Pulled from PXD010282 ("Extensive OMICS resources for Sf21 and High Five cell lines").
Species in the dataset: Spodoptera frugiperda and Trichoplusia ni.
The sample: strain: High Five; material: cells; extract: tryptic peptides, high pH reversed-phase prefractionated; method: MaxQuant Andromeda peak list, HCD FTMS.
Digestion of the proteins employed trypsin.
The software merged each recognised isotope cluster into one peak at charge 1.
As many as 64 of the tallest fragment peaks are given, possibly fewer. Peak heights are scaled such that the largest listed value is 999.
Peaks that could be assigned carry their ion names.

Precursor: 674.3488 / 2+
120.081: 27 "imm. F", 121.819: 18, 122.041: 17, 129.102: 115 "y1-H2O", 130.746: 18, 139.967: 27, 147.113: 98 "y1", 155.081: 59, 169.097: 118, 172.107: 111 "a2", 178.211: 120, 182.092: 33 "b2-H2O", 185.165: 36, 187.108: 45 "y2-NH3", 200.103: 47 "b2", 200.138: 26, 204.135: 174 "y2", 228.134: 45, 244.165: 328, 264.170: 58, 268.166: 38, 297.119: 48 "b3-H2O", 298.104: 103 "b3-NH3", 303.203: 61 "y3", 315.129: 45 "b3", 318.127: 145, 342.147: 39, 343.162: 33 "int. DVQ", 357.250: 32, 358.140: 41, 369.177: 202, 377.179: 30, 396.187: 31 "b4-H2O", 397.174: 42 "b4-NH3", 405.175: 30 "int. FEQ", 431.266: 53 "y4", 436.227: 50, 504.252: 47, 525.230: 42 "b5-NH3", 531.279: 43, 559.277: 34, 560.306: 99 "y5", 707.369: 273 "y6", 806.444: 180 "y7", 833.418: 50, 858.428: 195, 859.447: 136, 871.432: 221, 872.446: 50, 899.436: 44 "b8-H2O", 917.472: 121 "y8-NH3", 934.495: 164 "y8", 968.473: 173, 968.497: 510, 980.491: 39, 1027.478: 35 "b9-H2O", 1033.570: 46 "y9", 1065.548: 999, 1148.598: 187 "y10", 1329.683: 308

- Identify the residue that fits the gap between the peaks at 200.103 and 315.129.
  A residue mass of 115.027, that of aspartate (D), matches the observed gap of 115.026.

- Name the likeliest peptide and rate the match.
  QADVQVFEQVGK, 99%

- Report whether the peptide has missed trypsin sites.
  Zero missed sites.

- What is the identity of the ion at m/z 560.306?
  It is y5 at m/z 560.306: the last 5 residues (EQVGK), charge 1+.